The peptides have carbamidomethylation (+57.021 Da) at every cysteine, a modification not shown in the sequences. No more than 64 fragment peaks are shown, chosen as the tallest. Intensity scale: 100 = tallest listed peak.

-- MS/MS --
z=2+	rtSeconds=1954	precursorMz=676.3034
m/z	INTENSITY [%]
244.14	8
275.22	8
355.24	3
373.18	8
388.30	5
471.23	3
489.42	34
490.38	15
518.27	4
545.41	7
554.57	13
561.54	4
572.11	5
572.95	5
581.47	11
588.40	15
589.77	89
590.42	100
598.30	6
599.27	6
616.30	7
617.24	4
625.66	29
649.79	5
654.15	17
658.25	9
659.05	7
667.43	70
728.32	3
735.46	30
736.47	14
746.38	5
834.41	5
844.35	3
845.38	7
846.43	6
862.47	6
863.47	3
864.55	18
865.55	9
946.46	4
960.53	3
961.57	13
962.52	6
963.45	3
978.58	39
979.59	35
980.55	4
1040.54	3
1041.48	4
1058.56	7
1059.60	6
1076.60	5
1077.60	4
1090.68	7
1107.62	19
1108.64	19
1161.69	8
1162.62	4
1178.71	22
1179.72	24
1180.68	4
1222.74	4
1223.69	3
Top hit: [+43.0058]-M[+15.9949]TVTDQVNCPK
Chance of being right: 90%
Chemical formula: C53H90N16O21S2
Calculated monoisotopic mass: 1350.5908 Da
Mass error: +1.1 ppm
Intensity explained: 24%
Backbone bonds with an ion: 5 of 10
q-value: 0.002
Protein: Apolipoprotein D (APOD, P05090)
Position in protein: 177-187
Measured neutral mass: 1350.592 Da
Order taken from the database: T2-V3, T4-Q6, N8-C9, P10-K11
Peak identities: y2 = 244.14; y4 = 518.27; y8 = 961.57; y10 = 1161.69; y10^2+ = 581.47; b6 = 735.46; b7 = 834.41; b9 = 1108.64; b2-17 = 275.22; b9-18 = 1090.68; parent-18^2+ = 667.43; b6 isotope = 736.47; y8 isotope = 962.52; y10 isotope = 1162.62

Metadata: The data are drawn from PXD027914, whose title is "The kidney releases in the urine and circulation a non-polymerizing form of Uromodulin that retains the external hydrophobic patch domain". The sample originates from Homo sapiens. Experimental condition: method: Orbitrap Fusion Lumos, trypsin digest, CID. Digestion protease: trypsin. For these spectra the fragmentation method was CID. Low-resolution MS/MS; allow 0.5 m/z on fragment masses.